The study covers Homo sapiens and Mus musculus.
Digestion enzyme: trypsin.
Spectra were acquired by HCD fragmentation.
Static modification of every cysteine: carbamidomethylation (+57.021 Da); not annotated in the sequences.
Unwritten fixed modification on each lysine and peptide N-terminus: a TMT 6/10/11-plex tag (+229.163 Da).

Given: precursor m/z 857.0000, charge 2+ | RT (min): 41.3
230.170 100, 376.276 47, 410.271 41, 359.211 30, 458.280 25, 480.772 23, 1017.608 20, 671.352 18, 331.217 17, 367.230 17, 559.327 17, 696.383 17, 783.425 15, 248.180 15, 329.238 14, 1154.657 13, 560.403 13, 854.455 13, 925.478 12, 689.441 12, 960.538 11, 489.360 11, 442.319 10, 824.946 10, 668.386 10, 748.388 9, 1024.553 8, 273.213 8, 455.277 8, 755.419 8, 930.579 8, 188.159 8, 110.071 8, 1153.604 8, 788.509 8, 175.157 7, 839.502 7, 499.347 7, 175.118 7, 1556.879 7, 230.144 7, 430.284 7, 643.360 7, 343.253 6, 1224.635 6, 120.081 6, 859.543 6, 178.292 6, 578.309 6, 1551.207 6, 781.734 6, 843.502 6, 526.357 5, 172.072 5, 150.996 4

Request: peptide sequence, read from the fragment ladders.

Precursor m/z = 857.0000, charge = 2+, neutral mass = 1711.985 Da.

The y ladder begins at 19.018 (water plus a proton) and is read from the C-terminus:
y1 376.276: +357.258 = K(+229.16)
y2 489.360: +113.084 = L/I
y3 560.403: +71.043 = A
y4 689.441: +129.038 = E
y5 788.509: +99.068 = V
y6 859.543: +71.034 = A
y7 930.579: +71.036 = A
y8 1017.608: +87.029 = S
y9 1154.657: +137.049 = H
Last y -> MH+ (whole peptide): 558.34 = an unassigned stretch

b ions, from the N-terminus, starting at a proton (1.007):
b1 359.211: +358.204 = E with the terminal +229.16
b2 458.280: +99.069 = V
b3 559.327: +101.047 = T
b4 696.383: +137.056 = H
b5 783.425: +87.042 = S
b6 854.455: +71.030 = A
b7 925.478: +71.023 = A
b8 1024.553: +99.075 = V
b9 1153.604: +129.051 = E
b10 1224.635: +71.031 = A
Delta mass, final b ion to full peptide (MH+ minus water): 470.35 = a gap (could be K(+229.16) + L/I, in either order)

Result: EVTHSAAVEALK, 1711.987 Da (calculated). The steps do not tell L from I, so the letters chosen there are not shown by the ladders.

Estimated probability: 99%
Peaks accounted for: 110.071 [immonium H]; 230.170 [whole tag]; 331.217 [a1]; 359.211 [b1]; 376.276 [y1]; 430.284 [y6^2+]; 458.280 [b2]; 489.360 [y2]; 559.327 [b3]; 560.403 [y3]; 689.441 [y4]; 696.383 [b4]; 755.419 [a5]; 783.425 [b5]; 788.509 [y5]; 854.455 [b6]; 859.543 [y6]; 925.478 [b7]; 930.579 [y7]; 1017.608 [y8]; 1024.553 [b8]; 1153.604 [b9]; 1154.657 [y9]; 1224.635 [b10]